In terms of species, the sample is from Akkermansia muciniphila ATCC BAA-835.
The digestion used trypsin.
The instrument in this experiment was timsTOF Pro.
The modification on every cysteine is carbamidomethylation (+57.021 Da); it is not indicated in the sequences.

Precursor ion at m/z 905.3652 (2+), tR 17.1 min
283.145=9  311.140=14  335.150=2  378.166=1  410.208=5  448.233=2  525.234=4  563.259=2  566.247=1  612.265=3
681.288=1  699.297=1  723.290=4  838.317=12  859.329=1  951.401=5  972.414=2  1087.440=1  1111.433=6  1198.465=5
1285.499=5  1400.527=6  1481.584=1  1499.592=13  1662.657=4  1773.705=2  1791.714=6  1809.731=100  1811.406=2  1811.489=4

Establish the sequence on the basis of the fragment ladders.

Charge 2+ and m/z 905.3652 put the neutral mass of the precursor at 1808.716 Da.

The y ions, taken from the C-terminus, build up from water plus a proton (19.018):
y2 335.150: +316.132 = possibly C(+57.02) + R (order not shown)
y3 448.233: +113.083 = L/I
y4 563.259: +115.026 = D
y5 723.290: +160.031 = C(+57.02)
y6 838.317: +115.027 = D
y7 951.401: +113.084 = L/I
y8 1111.433: +160.032 = C(+57.02)
y9 1198.465: +87.032 = S
y10 1285.499: +87.034 = S
y11 1400.527: +115.028 = D
y12 1499.592: +99.065 = V
y13 1662.657: +163.065 = Y
End of the y ladder to MH+: 147.07 = F

From a start of one proton (1.007), the b ions read from the N-terminal end:
b2 311.140: +310.133 = possibly F + Y (order not shown)
b3 410.208: +99.068 = V
b4 525.234: +115.026 = D
b5 612.265: +87.031 = S
b6 699.297: +87.032 = S
b7 859.329: +160.032 = C(+57.02)
b8 972.414: +113.085 = L/I
b9 1087.440: +115.026 = D

So far the sequence reads FYVDSSCLDCDL<316.132>, with masses in place of the unread parts. Mass does not tell L from I, so L stands for either.

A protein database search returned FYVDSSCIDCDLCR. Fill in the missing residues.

C[Carbamidomethyl]R accounts for the 316.132 gap (calc. 316.132).
The whole peptide comes to 1808.717 Da, against 1808.716 measured.

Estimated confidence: 99%
Ions assigned: 283.145 -> a2 | 311.140 -> b2 | 335.150 -> y2 | 378.166 -> int YVD | 410.208 -> b3 | 448.233 -> y3 | 525.234 -> b4 | 563.259 -> y4 | 612.265 -> b5 | 681.288 -> b6-18 | 699.297 -> b6 | 723.290 -> y5 | 838.317 -> y6 | 859.329 -> b7 | 951.401 -> y7 | 972.414 -> b8 | 1087.440 -> b9 | 1111.433 -> y8 | 1198.465 -> y9 | 1285.499 -> y10 | 1400.527 -> y11 | 1481.584 -> y12-18 | 1499.592 -> y12 | 1662.657 -> y13 | 1809.731 -> parent